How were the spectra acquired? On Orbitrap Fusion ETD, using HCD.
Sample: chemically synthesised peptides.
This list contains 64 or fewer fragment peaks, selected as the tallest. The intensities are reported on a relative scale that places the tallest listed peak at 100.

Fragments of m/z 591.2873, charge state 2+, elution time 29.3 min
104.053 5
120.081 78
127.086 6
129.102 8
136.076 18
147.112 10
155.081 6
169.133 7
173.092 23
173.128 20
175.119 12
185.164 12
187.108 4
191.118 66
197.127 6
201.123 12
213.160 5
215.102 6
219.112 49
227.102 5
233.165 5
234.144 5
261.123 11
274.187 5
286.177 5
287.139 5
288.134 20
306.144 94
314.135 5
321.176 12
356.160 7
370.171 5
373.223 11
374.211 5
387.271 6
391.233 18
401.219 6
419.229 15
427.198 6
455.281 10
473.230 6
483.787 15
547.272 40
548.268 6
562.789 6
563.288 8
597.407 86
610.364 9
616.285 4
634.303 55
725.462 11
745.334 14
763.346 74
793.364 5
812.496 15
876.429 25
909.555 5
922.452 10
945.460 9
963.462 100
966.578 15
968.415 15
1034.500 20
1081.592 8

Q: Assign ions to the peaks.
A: 147.112 = y1 +K, 234.144 = y2 +S, 321.176 = y3 +S, 547.272 = y5 +PE, 634.303 = y6 +S, 763.346 = y7 +E, 876.429 = y8 +L, 963.462 = y9 +S, 1034.500 = y10 +A, 219.112 = b2 +FA, 306.144 = b3 +S, 419.229 = b4 +L, 548.268 = b5 +E, 129.102 = y1-H2O, 745.334 = y7-H2O, 473.230 = y9-H2O^2, 288.134 = b3-H2O, 401.219 = b4-H2O, 191.118 = a2, 391.233 = a4, 173.128 = internal SL-CO, 201.123 = internal SL, 227.102 = internal PE, 314.135 = internal ESP, 120.081 = immonium F

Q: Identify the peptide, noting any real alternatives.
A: FASLESPESSK [0.99]

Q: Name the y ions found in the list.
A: y1, y2, y3, y5, y6, y7, y8, y9 and y10.

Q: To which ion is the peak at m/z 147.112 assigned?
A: m/z 147.112, ion y1, the last residue (K), charge 1+.

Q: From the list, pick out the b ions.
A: b2, b3, b4 and b5.